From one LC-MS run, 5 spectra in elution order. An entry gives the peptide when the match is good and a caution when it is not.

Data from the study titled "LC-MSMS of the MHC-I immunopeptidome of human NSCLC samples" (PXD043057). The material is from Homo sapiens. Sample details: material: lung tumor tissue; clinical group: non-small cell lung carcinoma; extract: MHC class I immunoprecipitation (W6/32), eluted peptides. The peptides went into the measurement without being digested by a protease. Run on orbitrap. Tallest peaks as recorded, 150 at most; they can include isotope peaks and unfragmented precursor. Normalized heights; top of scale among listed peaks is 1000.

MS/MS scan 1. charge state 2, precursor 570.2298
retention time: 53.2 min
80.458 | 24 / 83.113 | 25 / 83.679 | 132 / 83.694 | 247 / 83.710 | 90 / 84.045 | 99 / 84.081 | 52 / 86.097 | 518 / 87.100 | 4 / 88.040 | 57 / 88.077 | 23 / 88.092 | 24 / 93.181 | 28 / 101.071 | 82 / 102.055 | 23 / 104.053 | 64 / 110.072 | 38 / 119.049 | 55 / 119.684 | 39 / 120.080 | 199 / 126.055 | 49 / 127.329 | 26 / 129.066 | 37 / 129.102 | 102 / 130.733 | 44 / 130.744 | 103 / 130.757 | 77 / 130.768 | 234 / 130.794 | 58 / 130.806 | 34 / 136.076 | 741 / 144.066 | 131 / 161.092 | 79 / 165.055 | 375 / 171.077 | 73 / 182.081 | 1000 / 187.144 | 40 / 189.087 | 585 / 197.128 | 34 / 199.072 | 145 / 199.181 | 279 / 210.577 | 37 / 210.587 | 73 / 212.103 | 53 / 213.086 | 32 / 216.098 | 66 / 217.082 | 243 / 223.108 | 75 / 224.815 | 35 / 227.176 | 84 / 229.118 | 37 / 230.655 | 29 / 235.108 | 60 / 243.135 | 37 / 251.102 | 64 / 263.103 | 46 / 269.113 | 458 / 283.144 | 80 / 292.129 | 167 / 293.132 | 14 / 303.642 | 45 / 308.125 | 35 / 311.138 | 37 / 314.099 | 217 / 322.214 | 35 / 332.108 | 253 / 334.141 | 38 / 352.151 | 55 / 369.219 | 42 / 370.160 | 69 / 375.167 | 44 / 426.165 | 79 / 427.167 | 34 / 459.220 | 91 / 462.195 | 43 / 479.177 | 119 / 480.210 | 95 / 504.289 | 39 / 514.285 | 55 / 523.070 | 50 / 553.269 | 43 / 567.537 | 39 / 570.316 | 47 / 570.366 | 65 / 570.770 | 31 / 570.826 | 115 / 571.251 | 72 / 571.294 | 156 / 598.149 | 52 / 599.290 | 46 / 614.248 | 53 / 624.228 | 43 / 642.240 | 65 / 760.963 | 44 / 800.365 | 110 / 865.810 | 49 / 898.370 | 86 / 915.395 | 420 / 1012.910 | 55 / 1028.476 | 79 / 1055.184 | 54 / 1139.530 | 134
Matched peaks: 182.08 = y1 | 217.08 = b2 | 332.11 = b3 | 479.18 = b4 | 642.24 = b5 | 199.07 = b2-H2O | 314.10 = b3-H2O | 624.23 = b5-H2O | 189.09 = a2 | 614.25 = a5 | 426.17 = int. DFY | 84.05 = E-H2O immonium | 88.04 = D immonium | 102.06 = E immonium | 120.08 = F immonium | 136.08 = Y immonium | 427.17 = int. DFY 13C
Likeliest peptide: SEDFYRCGY (confidence 45%); DFEYSTQSY (confidence 25%)
The evidence is split between these peptides.
Neutral mass: 1138.445 Da

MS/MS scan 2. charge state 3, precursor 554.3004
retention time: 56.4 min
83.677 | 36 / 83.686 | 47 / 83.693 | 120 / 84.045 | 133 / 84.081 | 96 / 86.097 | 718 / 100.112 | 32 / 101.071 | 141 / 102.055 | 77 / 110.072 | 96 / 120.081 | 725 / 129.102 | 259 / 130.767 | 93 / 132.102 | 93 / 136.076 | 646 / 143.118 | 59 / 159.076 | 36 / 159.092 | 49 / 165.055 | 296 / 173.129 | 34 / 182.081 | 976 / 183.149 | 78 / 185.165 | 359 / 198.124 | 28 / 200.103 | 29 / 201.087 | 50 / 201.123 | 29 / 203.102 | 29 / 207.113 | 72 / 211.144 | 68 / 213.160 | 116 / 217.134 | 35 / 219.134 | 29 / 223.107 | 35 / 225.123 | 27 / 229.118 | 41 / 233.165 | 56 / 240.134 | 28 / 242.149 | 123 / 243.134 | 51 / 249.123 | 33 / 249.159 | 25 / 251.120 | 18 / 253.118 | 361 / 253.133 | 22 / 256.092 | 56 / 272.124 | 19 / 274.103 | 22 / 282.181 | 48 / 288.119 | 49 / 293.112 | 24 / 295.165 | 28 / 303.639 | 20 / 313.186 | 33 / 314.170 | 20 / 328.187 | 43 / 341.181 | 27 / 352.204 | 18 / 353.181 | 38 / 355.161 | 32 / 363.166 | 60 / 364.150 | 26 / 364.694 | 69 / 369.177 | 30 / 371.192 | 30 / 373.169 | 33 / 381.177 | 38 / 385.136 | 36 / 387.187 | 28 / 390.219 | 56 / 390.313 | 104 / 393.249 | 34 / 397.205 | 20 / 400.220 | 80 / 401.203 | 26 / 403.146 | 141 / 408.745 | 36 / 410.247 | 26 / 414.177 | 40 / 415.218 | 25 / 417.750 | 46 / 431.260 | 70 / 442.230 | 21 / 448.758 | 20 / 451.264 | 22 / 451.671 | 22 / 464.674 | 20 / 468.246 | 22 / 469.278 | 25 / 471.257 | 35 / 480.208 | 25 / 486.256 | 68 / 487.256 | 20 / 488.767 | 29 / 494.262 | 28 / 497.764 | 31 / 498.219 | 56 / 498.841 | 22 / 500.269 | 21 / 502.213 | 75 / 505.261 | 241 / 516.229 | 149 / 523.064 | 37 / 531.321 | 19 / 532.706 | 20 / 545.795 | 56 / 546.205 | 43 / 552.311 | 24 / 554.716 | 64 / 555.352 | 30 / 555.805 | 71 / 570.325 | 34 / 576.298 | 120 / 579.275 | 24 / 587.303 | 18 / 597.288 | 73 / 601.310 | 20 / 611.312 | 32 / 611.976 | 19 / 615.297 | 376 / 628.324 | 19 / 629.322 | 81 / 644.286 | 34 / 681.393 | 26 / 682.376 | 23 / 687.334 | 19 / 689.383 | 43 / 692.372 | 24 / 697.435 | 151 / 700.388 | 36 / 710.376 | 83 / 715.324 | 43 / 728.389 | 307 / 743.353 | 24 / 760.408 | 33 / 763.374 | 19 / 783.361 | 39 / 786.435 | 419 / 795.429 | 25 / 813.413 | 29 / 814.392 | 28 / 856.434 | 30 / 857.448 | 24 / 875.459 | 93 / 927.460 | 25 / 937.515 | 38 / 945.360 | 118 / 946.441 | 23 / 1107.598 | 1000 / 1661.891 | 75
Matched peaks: -
Likeliest peptide: no confident match
Neutral mass: 1659.879 Da

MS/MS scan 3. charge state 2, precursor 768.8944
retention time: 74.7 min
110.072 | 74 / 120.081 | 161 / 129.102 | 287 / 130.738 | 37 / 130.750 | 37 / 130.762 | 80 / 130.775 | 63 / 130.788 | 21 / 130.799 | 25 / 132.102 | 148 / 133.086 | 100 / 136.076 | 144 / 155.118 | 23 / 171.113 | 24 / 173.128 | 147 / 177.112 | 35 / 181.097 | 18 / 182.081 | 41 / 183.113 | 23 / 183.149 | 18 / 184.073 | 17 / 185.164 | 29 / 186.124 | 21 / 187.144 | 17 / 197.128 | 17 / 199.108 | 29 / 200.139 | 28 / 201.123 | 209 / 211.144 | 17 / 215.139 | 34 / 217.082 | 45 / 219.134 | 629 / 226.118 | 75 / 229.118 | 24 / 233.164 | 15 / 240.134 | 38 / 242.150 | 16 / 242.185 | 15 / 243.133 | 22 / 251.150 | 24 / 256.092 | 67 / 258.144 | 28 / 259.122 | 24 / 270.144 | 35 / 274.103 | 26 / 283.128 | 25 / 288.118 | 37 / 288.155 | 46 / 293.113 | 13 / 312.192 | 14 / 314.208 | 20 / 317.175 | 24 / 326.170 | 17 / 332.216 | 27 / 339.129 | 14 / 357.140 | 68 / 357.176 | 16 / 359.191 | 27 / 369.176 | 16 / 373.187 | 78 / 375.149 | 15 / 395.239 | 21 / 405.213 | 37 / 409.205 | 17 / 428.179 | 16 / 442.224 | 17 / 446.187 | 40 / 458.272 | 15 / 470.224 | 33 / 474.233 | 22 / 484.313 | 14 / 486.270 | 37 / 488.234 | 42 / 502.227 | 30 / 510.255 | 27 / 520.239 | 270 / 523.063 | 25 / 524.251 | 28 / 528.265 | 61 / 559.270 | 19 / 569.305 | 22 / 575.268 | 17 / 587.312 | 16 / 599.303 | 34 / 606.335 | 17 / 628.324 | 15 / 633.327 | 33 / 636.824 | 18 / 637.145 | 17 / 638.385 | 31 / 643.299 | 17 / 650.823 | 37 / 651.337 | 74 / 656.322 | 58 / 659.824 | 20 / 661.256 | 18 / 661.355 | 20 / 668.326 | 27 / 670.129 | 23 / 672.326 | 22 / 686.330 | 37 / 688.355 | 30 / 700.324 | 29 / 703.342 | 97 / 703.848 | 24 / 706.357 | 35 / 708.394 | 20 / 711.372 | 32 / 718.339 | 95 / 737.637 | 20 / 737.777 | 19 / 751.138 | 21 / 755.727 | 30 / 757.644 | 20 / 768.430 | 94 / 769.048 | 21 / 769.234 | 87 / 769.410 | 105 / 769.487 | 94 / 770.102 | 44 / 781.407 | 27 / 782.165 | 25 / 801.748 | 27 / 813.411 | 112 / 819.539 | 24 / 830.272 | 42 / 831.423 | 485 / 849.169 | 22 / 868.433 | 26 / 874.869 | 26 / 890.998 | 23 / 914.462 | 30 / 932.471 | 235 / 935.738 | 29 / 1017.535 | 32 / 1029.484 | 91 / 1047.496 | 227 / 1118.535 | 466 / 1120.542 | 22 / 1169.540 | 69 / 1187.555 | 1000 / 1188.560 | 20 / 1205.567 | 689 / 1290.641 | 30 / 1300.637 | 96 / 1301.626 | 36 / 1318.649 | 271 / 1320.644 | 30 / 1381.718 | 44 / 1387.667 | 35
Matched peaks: 132.10 = y1 | 219.13 = y2 | 332.22 = y3 | 706.36 = y7 | 1017.54 = y10 | 258.14 = b2 | 405.21 = b3 | 520.24 = b4 | 718.34 = b6 | 831.42 = b7 | 932.47 = b8 | 1047.50 = b9 | 524.25 = b9++ | 1118.54 = b10 | 1205.57 = b11 | 1318.65 = b12 | 659.82 = b12++ | 703.34 = b13++ | 201.12 = y2-H2O | 314.21 = y3-H2O | 688.36 = y7-H2O | 240.13 = b2-H2O | 502.23 = b4-H2O | 700.32 = b6-H2O | 813.41 = b7-H2O | 914.46 = b8-H2O | 1029.48 = b9-H2O | 1187.56 = b11-H2O | 1300.64 = b12-H2O | 650.82 = b12-H2O++ | 1387.67 = b13-H2O | 171.11 = int. PT-CO | 181.10 = int. PT-H2O | 187.14 = int. TI-CO | 197.13 = int. TI-H2O | 199.11 = int. PT | 215.14 = int. TI | 217.08 = int. TD | 256.09 = int. DAS-H2O | 270.14 = int. SLS-H2O | 274.10 = int. DAS | 288.12 = int. TDA | 288.16 = int. SLS | 312.19 = int. PTI | 359.19 = int. ASLS | 375.15 = int. TDAS | 528.27 = int. PTITD | 599.30 = int. PTITDA | 120.08 = F immonium | 703.85 = b13++ 13C | 1188.56 = b11-H2O 13C
Likeliest peptide: KEFDPTITDASLSL (confidence 99%)
PTMs: none | Precursor error: +1.5 ppm | Bond coverage: 11 of 13 | From protein: Caldesmon (CALD1, Q05682) | Residues: 119-132 | Neutral mass: 1535.774 Da | Order not shown by the fragments: K1-E2, P5-T6

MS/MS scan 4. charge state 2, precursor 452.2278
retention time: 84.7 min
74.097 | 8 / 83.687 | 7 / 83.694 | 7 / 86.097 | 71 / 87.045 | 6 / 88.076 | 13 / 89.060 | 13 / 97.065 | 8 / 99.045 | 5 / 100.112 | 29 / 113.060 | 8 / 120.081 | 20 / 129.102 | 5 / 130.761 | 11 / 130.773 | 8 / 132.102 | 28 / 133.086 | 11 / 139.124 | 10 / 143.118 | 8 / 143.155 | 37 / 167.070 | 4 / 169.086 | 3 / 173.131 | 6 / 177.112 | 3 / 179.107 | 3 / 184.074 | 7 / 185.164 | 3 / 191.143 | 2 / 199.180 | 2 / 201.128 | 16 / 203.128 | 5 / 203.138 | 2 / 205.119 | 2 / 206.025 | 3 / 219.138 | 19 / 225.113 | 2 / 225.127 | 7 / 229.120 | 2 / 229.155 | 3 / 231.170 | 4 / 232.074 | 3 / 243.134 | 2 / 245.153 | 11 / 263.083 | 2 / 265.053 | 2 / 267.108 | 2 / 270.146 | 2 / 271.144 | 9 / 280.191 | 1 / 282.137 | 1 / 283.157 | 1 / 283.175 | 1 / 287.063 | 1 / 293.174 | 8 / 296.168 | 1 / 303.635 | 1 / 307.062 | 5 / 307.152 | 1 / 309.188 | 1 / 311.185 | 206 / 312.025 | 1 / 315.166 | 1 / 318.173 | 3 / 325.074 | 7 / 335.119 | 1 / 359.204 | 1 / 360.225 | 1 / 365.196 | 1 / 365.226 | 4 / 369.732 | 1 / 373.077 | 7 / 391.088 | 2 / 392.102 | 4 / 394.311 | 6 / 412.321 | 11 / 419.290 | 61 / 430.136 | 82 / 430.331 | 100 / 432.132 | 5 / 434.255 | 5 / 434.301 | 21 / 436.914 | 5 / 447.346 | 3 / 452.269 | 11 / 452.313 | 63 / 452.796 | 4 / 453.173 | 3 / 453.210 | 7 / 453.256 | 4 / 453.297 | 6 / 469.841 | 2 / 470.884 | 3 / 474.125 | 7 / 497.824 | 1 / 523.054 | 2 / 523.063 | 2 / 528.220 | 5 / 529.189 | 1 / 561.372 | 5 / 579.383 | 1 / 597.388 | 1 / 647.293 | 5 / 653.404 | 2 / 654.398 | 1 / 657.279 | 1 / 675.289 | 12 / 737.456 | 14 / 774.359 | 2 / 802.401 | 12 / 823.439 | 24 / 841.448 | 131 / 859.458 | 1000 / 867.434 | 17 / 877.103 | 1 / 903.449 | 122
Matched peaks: -
Likeliest peptide: no confident match
Neutral mass: 902.441 Da

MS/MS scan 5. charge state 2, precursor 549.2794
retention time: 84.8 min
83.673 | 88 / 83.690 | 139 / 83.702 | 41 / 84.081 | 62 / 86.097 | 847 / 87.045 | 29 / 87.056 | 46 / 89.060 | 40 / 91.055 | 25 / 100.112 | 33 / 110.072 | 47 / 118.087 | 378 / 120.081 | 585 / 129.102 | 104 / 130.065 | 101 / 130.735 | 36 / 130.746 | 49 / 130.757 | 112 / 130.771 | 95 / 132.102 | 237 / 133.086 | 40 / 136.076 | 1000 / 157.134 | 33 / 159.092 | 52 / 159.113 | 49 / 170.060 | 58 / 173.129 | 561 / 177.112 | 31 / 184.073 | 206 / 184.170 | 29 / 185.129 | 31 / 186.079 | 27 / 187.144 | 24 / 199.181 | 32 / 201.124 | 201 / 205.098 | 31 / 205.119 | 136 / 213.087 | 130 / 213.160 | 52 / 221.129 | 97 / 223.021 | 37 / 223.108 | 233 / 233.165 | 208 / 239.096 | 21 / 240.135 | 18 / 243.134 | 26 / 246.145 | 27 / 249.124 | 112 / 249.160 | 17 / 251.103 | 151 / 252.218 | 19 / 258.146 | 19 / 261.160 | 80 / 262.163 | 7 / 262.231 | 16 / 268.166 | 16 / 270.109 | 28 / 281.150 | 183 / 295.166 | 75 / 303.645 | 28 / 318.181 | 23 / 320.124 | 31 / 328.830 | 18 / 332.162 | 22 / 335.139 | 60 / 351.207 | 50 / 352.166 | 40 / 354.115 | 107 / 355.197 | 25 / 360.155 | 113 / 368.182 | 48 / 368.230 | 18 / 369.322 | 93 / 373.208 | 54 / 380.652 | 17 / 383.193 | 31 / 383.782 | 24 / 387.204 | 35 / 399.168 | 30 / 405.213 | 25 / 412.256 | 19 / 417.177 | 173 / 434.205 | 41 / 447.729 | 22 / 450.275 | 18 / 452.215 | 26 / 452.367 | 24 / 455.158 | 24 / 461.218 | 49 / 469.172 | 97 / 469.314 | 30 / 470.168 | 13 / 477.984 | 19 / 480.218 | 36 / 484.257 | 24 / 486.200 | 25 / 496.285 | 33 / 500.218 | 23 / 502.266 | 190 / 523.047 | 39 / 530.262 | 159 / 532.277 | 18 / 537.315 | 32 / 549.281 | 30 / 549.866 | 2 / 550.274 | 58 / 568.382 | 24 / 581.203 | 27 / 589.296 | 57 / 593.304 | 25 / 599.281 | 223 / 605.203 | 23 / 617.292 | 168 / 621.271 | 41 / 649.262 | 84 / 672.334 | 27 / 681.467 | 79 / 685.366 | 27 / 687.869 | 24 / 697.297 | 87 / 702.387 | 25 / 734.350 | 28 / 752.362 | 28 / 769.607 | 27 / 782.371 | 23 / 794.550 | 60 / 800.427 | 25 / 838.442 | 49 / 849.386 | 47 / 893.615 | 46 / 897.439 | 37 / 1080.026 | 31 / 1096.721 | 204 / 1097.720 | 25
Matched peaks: 118.09 = y1 | 281.15 = y2 | 368.18 = y3 | 897.44 = y8 | 201.12 = b2 | 617.29 = b6 | 782.37 = y7-H2O | 599.28 = b6-H2O | 173.13 = a2 | 589.30 = a6 | 549.28 = parent++ | 205.10 = int. FG | 213.09 = int. PD | 223.11 = int. SY-CO | 240.14 = int. GIS-H2O | 251.10 = int. SY | 258.15 = int. GIS | 318.18 = int. FGI | 320.12 = int. DFG | 360.16 = int. PDF | 405.21 = int. FGIS | 417.18 = int. PDFG | 530.26 = int. PDFGI | 86.10 = L/I immonium | 120.08 = F immonium | 136.08 = Y immonium
Likeliest peptide: SLPDFGISYV (confidence 85%)
PTMs: none | Precursor error: +0.2 ppm | Bond coverage: 5 of 9 | From protein: Fermitin family homolog 3 (FERMT3, Q86UX7) | Residues: 549-558 | Neutral mass: 1096.544 Da | Order not shown by the fragments: S1-L2, P3-G6